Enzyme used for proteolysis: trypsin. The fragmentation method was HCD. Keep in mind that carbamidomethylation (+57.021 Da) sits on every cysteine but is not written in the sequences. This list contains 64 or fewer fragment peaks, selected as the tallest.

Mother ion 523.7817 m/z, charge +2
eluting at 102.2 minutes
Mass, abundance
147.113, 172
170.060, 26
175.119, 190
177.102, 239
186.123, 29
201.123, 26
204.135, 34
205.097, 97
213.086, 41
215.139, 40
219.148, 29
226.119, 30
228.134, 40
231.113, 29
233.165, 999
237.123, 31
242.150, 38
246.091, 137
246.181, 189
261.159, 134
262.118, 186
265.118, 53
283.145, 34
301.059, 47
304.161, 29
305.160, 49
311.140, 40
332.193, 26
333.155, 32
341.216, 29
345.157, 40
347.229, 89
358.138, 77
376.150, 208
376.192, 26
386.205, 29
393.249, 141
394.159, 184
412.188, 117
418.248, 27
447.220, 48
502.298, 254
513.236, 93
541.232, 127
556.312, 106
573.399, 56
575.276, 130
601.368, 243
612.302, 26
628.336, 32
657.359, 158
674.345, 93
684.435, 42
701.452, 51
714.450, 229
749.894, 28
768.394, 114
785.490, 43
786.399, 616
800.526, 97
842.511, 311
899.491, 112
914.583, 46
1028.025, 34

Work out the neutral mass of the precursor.
It comes to 1045.549 Da, via (m/z − 1.00728) × 2.

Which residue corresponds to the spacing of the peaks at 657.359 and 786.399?
The spacing of 129.040 matches glutamate (E), whose residue mass is 129.043.

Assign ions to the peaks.
147.113: y1+ +K, 246.181: y2+ +V, 393.249: y3+ +F, 556.312: y4+ +Y, 657.359: y5+ +T, 786.399: y6+ +E, 899.491: y7+ +I, 261.159: b2+ +FI, 768.394: y6-H2O+, 233.165: a2+, 376.150: int ETY-H2O, 394.159: int ETY, 412.188: int TYF, 541.232: int ETYF

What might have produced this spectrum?
FIETYFVK (prob. 99%)
Probably mixed in: GFGALVVVER, charge 2, m/z 523.80; its peaks: 175.119: y1+, 205.097: b2+, 262.118: b3+, 304.161: y2+, 333.155: b4+, 502.298: y4+, 601.368: y5+, 714.450: y6+, 785.490: y7+, 842.511: y8+